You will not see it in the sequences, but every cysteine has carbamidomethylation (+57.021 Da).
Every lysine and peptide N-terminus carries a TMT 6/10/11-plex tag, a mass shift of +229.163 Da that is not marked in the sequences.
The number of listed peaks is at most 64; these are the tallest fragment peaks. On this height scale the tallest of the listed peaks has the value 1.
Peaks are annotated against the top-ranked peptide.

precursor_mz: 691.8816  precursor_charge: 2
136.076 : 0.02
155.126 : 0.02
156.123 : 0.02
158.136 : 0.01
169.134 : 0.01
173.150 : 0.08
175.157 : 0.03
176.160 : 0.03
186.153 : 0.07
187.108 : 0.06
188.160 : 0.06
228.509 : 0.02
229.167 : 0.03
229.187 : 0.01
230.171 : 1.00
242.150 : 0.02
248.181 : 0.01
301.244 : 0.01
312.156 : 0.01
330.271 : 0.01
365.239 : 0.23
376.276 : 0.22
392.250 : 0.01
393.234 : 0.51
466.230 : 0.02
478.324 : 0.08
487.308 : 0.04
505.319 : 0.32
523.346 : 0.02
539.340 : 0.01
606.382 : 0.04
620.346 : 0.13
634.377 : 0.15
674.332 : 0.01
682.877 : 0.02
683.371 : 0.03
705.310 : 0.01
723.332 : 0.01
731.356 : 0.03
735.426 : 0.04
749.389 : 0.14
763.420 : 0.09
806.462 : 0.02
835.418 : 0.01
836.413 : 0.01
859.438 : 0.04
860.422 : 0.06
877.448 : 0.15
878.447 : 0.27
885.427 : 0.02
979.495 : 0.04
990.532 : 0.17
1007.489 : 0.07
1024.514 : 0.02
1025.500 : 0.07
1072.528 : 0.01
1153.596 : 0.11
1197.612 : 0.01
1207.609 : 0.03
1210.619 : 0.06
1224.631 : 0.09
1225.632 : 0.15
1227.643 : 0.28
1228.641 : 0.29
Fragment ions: 230.171 intact tag | 393.234 b1 | 505.319 y2 | 878.447 b5 | 365.239 a1 | 376.276 y1 | 990.532 y6 | 877.448 y5 | 634.377 b3 | 749.389 y4 | 620.346 y3 | 763.420 b4 | 478.324 a2 | 1007.489 b6 | 859.438 y5-H2O | 979.495 a6 | 606.382 a3 | 487.308 y2-H2O | 735.426 a4 | 683.371 precursor-NH3(2+) | 682.877 precursor-H2O(2+) | 242.150 int IQ | 136.076 Y immonium
Call: YIQEDEK
Est. probability: 0.99
Monoisotopic mass: 1381.7495 Da
Protein's organism: Saccharomyces cerevisiae
Measured neutral mass: 1381.749 Da
Order taken from the database: none

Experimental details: The material is from Saccharomyces cerevisiae. Experimental condition: strain: BY4743 (diploid); material: isolated nuclei. enzyme=trypsin. Measured on Q Exactive.